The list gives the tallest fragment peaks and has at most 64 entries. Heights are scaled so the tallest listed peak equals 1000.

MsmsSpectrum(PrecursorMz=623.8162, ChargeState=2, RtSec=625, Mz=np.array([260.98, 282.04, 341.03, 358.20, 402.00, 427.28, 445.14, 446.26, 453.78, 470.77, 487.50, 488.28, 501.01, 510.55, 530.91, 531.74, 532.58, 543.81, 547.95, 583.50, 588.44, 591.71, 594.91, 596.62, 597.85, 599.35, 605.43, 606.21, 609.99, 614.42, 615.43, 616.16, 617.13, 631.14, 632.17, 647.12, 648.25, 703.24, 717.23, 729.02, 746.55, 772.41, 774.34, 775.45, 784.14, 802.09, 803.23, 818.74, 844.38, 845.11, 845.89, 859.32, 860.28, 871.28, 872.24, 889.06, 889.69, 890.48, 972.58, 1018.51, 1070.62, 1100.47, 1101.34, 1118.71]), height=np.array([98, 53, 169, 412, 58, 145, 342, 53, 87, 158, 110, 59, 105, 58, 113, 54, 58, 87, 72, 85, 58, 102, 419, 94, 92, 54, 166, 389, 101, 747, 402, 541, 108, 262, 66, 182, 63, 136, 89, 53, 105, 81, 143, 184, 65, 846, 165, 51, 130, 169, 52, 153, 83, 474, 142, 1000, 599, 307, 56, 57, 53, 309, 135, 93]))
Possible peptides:
- MNRVDSVSPNK 0.99
Calculated mass: 1245.6136 Da | Error: +3.4 ppm | Taxon: Trichococcus patagoniensis | Residues whose order the peaks leave open: M1-R3
Fragment assignments:
m/z 889.06: b8+
m/z 802.09: b7+
m/z 614.42: p-H2O++
m/z 616.16: b5+
m/z 871.28: b8-H2O+
m/z 358.20: y3+
m/z 445.14: y4+
m/z 1100.47: b10+
m/z 631.14: y6+
m/z 341.03: y3-NH3+
m/z 845.11: y8+
m/z 803.23: b7+ M+1
m/z 703.24: b6+
m/z 1101.34: b10+ M+1
m/z 617.13: b5+ M+1
m/z 501.01: b4+
m/z 260.98: y2+
m/z 632.17: y6+ M+1
m/z 784.14: b7-H2O+
m/z 402.00: b3+
m/z 446.26: y4+ M+1

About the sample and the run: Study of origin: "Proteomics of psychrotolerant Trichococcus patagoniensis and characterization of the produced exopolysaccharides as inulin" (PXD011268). Sampled organism(s): Trichococcus patagoniensis. Experimental condition: strain: DSM 18806T; material: cells; treatment: growth at 0 °C; extract: French press lysate, in-gel tryptic digest; fraction: gel slice a. Proteolytic enzyme: trypsin. MS/MS on LTQ Orbitrap, fragmentation by CID. MS2 resolution: low (0.5 m/z tolerance).